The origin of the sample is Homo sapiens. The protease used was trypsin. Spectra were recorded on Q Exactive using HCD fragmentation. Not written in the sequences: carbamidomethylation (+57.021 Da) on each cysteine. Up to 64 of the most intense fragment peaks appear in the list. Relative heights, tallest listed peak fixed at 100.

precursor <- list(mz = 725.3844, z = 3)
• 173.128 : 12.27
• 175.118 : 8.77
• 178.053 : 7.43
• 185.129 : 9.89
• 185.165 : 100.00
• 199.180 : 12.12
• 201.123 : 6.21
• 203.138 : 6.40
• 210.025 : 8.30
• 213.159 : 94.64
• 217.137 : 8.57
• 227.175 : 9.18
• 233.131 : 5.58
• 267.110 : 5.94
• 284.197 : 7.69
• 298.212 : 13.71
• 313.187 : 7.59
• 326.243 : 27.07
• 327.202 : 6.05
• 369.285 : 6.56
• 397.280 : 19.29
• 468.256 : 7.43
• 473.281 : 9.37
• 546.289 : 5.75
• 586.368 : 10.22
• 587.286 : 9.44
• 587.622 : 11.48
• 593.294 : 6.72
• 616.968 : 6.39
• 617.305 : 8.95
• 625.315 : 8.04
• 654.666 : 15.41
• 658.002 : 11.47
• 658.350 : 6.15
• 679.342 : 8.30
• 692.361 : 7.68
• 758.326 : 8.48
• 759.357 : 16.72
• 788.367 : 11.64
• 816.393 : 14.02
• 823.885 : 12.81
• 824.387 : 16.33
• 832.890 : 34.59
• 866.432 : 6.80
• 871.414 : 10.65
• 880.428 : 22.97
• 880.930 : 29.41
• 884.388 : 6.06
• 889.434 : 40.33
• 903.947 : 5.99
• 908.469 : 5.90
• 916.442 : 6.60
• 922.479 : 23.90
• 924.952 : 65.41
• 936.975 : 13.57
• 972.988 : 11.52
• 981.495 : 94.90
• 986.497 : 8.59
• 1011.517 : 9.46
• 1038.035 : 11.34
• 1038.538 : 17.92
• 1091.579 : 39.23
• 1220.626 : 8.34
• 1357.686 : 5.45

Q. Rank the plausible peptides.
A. VLLALFCHEPCRPLHQLA
Posterior probability: 99%
Also possible: nothing close

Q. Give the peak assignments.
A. y2 (203.138), y4 (468.256), y9 (1091.579), y9++ (546.289), y10 (1220.626), y11 (1357.686), y11++ (679.342), y12++ (759.357), y13++ (832.890), y14++ (889.434), y15++ (924.952), y15+++ (616.968), y16++ (981.495), y16+++ (654.666), y17++ (1038.035), y17+++ (692.361), b2 (213.159), b3 (326.243), b4 (397.280), b15++ (922.479), b16++ (986.497), y2-H2O (185.129), y3-H2O (313.187), y13-H2O++ (823.885), y14-H2O++ (880.428), y15-NH3++ (916.442), y16-NH3++ (972.988), a2 (185.165), a4 (369.285), internal LL-CO (199.180), internal LL (227.175), internal HE (267.110), internal LLA (298.212), y15+++ iso1 (617.305), y13-H2O++ iso1 (824.387), y14-H2O++ iso1 (880.930), y17++ iso1 (1038.538)